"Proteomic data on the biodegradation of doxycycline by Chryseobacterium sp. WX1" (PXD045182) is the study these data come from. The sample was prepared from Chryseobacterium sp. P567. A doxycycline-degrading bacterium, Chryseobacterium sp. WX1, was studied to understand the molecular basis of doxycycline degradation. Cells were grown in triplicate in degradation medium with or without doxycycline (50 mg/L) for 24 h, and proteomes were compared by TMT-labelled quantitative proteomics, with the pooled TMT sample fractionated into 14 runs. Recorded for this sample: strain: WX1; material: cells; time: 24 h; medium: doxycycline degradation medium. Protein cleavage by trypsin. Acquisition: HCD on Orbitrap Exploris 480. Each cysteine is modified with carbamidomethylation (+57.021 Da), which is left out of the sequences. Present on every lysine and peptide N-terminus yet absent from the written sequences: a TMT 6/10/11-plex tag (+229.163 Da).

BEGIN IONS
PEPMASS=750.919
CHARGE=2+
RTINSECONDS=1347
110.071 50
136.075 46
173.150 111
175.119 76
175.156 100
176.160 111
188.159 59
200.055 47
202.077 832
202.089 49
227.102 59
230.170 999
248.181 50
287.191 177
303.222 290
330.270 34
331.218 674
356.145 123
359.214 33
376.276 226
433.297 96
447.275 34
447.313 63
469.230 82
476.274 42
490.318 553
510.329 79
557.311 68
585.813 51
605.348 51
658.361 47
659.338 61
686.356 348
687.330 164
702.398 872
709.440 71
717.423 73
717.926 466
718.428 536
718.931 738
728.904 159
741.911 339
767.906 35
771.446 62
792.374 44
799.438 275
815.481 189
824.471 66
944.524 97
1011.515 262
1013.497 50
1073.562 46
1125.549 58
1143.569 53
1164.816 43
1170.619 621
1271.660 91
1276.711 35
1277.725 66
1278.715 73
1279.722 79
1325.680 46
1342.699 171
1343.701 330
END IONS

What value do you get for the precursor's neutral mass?
1499.823 Da, which is the difference m/z − 1.00728 multiplied by 2.

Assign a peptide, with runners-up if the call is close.
1. TPEELPDNK | near certain

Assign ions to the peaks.
227.10 = int(PE) | 230.17 = cleaved tag | 303.22 = a1+ | 331.22 = b1+ | 356.15 = int(PEE) | 376.28 = y1+ | 469.23 = int(PEEL) | 490.32 = y2+ | 557.31 = b3+ | 585.81 = y8++ | 605.35 = y3+ | 658.36 = a4+ | 686.36 = b4+ | 702.40 = y4+ | 741.91 = precursor-H2O++ | 771.45 = a5+ | 799.44 = b5+ | 815.48 = y5+ | 944.52 = y6+ | 1011.52 = b7+ | 1073.56 = y7+ | 1170.62 = y8+